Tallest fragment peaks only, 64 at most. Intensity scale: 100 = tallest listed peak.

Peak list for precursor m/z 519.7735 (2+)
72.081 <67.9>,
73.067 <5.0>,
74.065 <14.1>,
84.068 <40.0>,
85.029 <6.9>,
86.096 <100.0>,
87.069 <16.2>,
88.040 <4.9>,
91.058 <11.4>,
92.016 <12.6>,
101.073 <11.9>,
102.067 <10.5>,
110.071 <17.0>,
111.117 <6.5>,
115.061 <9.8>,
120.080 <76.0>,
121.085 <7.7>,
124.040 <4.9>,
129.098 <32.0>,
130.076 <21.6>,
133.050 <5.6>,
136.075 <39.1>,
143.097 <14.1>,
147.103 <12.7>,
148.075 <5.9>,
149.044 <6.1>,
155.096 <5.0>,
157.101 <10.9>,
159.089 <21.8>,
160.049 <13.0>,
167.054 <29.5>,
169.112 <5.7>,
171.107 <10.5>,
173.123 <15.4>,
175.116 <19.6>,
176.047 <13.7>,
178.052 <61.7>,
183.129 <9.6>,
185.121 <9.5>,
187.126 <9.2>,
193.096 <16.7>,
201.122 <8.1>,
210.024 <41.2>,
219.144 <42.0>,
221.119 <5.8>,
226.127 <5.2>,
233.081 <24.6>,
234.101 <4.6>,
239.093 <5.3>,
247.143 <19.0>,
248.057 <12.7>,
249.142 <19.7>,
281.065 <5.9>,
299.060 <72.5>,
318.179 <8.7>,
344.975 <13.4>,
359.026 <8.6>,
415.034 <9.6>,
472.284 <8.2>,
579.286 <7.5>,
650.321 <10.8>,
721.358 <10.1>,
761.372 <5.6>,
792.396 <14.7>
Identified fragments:
y1 175.116
y4 579.286
y5 650.321
y6 721.358
y7 792.396
b2 247.143
b3 318.179
imm. V 72.081
imm. F 120.080
imm. F isotope 121.085
Peptide matches:
#1 VFAAAAFE[Carbamidomethyl]R	0.70

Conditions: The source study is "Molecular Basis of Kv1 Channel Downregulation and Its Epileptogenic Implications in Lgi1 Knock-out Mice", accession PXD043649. The sample derives from Mus musculus. The sample: extract: anti-Kv1.2 immunoprecipitate (CHAPS-solubilised). Proteins were proteolysed with trypsin. MS/MS acquired on Q Exactive.